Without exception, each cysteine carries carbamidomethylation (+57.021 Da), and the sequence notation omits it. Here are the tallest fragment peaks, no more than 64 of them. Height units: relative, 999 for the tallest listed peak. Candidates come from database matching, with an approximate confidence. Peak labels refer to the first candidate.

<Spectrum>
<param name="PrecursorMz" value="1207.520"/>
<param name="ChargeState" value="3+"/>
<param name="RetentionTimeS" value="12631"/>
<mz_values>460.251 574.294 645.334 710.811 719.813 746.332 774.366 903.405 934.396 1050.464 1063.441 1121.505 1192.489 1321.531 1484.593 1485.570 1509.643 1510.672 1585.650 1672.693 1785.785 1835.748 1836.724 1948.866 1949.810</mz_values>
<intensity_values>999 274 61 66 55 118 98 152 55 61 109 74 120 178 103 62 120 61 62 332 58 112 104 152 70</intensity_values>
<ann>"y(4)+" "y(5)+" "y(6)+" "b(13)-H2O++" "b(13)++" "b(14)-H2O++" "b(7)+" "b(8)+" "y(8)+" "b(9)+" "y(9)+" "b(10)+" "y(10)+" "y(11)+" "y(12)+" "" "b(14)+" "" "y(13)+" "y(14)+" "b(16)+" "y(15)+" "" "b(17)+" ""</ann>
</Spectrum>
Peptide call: RVDTCAAEFATDTAYLYSTYEEECEANPSTR - 0.99
Mods: only the fixed ones | Formula: C152H226N40O59S2 | Monoisotopic mass: 3619.5355 Da | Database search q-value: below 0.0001 | Order taken from the database: R1-A7, T11-T13, Y15-L16, C24-E25, P28-R31

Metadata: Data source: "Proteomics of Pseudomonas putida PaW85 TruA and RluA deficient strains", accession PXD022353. The biological source of the sample is Pseudomonas putida KT2440. Cleaved with trypsin. Note that the instrument was LTQ Orbitrap XL.